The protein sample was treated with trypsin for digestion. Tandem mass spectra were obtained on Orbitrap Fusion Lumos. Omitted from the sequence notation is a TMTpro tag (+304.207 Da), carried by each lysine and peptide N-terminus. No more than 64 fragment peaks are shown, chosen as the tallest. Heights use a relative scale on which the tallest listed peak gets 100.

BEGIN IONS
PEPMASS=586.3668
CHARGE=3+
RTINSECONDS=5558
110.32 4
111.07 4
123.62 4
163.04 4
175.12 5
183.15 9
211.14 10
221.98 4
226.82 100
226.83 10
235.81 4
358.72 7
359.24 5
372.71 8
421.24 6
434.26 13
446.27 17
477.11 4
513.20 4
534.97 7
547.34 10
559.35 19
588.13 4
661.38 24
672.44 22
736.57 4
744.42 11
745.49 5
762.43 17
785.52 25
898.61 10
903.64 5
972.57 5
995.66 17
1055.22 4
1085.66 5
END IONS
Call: EVQTPILILSALR (about even, 45%); EINTPILILSALR (about even, 45%)
The fragments do not clearly separate these candidates.
Ion assignments, assuming the first:
175.12 → y1
183.15 → internal-PI-CO
211.14 → internal-PI
359.24 → y3
434.26 → b1
446.27 → y4
559.35 → y5
661.38 → b3
672.44 → y6
744.42 → b4-H2O
762.43 → b4
785.52 → y7
898.61 → y8
972.57 → b6
995.66 → y9
1085.66 → b7